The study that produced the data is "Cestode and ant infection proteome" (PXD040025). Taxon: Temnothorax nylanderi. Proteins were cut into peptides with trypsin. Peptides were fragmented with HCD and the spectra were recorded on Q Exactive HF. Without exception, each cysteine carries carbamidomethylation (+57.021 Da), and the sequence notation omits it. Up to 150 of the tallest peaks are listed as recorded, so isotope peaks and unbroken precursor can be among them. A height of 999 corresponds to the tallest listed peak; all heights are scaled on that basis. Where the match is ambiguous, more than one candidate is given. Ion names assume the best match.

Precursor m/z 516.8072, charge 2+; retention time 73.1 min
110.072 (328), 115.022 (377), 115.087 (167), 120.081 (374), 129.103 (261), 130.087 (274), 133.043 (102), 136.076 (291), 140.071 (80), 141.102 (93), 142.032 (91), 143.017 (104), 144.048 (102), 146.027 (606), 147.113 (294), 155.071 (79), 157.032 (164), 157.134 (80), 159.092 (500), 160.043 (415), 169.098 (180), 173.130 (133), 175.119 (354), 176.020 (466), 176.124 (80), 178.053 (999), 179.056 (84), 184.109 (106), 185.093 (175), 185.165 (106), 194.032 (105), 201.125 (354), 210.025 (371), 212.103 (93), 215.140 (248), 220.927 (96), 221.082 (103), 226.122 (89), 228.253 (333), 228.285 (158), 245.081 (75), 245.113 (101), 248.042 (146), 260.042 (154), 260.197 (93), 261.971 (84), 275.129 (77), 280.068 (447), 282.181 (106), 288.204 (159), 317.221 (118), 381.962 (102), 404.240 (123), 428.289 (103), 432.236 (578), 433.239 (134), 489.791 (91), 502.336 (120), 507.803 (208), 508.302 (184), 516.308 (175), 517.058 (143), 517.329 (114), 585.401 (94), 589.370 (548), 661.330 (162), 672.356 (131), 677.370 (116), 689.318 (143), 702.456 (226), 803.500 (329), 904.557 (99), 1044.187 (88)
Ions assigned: 175.119 [y1 +R] | 288.204 [y2 +L] | 502.336 [y4 +TL] | 589.370 [y5 +S] | 702.456 [y6 +L] | 803.500 [y7 +T] | 904.557 [y8 +T] | 212.103 [b2-H2O] | 507.803 [precursor-H2O^2] | 176.124 [y1 iso1] | 508.302 [precursor-H2O^2 iso1]
Peptide candidates:
1. QTTLSTLLR | confident
Mods: none | Elemental formula: C44H81N13O15 | Monoisotopic mass: 1031.5975 Da | Mass error: +2.3 ppm | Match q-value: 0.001 | Measured neutral mass: 1031.600 Da